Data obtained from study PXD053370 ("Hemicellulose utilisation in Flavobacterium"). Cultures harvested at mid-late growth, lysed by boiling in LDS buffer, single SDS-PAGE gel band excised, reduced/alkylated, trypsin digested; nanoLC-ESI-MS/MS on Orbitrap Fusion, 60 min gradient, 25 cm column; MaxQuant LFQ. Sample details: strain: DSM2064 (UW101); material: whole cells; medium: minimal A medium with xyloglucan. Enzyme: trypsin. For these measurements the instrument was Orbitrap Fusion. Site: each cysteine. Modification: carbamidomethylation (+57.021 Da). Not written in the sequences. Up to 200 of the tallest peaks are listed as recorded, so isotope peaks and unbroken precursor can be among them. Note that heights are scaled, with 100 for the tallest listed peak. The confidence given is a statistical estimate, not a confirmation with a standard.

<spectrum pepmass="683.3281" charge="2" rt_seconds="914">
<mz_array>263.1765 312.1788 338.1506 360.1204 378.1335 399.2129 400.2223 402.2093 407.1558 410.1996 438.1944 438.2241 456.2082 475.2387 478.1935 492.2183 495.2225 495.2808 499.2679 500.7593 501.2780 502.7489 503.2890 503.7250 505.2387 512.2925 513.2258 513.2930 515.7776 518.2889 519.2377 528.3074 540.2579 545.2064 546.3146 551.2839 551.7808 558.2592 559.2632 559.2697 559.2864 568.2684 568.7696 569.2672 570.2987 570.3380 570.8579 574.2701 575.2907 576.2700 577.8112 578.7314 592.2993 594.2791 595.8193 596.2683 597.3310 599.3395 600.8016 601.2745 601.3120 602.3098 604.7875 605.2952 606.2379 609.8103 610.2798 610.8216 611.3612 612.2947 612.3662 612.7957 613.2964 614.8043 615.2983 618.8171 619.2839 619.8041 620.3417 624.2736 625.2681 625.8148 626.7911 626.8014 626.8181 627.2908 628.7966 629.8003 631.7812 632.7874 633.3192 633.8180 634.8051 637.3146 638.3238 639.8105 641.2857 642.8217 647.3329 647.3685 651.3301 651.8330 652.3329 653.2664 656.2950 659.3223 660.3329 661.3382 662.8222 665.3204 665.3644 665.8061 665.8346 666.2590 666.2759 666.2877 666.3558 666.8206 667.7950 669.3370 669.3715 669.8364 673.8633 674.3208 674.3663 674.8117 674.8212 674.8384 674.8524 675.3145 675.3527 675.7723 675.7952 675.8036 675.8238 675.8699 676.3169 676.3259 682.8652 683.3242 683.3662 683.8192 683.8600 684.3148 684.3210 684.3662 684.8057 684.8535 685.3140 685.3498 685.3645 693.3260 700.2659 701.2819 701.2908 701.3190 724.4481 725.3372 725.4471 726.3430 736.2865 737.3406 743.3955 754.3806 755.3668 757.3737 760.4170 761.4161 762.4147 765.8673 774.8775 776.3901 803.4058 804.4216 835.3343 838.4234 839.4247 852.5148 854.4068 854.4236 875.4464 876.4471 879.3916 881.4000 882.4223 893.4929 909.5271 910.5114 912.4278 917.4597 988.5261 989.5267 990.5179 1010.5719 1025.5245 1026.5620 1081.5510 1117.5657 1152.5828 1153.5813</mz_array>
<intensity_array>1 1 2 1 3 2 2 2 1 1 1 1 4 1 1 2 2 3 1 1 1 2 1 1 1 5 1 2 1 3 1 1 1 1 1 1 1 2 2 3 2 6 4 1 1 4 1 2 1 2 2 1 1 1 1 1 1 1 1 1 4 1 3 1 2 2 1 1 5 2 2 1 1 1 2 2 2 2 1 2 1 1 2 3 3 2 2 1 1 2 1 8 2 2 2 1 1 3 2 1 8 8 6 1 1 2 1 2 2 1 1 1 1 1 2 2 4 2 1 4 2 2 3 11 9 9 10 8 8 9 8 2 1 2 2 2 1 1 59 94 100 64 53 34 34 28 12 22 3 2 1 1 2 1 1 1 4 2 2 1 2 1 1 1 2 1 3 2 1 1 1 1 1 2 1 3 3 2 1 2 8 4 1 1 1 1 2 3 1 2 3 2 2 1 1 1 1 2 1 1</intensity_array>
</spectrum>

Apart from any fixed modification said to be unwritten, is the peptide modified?
Yes. Mods: oxidation on M1.

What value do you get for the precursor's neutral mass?
Taking the proton mass 1.00728 off the m/z and then multiplying by 2 gives 1364.642 Da.

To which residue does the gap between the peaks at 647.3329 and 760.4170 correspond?
Observed difference: 113.0841. Matching residue: leucine or isoleucine (L/I). Residue mass: 113.0841.

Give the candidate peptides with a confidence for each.
M(+15.99)TEIDIEKENK
Estimated probability: 99%

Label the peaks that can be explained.
360.1204 [b3-H2O] | 378.1335 [b3] | 438.2241 [y7++] | 518.2889 [y4] | 559.2864 [y9++] | 600.8016 [y10-H2O++] | 601.2745 [b10-H2O++] | 606.2379 [b5] | 609.8103 [y10++] | 610.2798 [b10++] | 647.3329 [y5] | 651.3301 [prec-CH4SO++] | 651.8330 [prec-CH4SO++ M+1] | 652.3329 [prec-CH4SO++ M+2] | 674.3208 [prec-H2O++] | 674.8117 [prec-NH3++] | 674.8212 [prec-H2O++ M+1] | 683.3242 [prec++] | 701.3190 [b6-H2O] | 743.3955 [y6-NH3] | 760.4170 [y6] | 761.4161 [y6 M+1] | 762.4147 [y6 M+2] | 875.4464 [y7] | 876.4471 [y7 M+1] | 988.5261 [y8] | 989.5267 [y8 M+1] | 1117.5657 [y9]